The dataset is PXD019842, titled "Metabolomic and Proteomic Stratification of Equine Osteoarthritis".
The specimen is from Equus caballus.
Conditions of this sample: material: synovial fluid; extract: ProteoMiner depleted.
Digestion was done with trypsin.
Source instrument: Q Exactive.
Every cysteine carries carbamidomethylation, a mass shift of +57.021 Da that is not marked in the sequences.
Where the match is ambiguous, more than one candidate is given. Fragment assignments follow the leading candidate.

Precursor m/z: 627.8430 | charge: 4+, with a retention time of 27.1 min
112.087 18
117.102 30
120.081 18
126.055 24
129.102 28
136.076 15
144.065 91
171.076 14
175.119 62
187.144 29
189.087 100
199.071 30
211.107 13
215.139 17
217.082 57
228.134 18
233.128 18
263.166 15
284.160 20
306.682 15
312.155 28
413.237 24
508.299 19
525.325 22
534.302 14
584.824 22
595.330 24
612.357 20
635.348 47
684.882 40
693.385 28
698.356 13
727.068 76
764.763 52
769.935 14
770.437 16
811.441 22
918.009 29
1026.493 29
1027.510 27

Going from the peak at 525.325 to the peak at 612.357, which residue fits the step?
For a gap of 87.032, the match is serine (S), with residue mass 87.032.

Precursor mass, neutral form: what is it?
In daltons, 2507.343, from (m/z − 1.00728) × 4.

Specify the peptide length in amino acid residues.
23 residues long.

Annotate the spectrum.
175.119 [y1 +R], 525.325 [y4 +PPR], 263.166 [y4^2], 612.357 [y5 +S], 306.682 [y5^2], 413.237 [y7^2 +NV], 534.302 [y9^2 +LE], 584.824 [y10^2 +T], 635.348 [y11^2 +T], 684.882 [y12^2 +V], 769.935 [y14^2 +GI], 918.009 [y17^2 +PAQ], 693.385 [y19^3 +SR], 727.068 [y20^3 +T], 764.763 [y21^3 +L], 217.082 [b2 +DT], 1027.510 [b10], 508.299 [y4-17], 595.330 [y5-17], 199.071 [b2-18], 312.155 [b3-18], 189.087 [a2], 187.144 [int TL-28], 215.139 [int TL], 284.160 [int VSP], 112.087 [imm. R-17], 770.437 [y14^2 13C]

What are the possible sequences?
* DTLTSRPAQGIVTTLENVSPPRR (99%)

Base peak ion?
m/z 189.087 is a2: the first 2 residues (DT), charge 1+, minus CO.

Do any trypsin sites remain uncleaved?
1: after R22.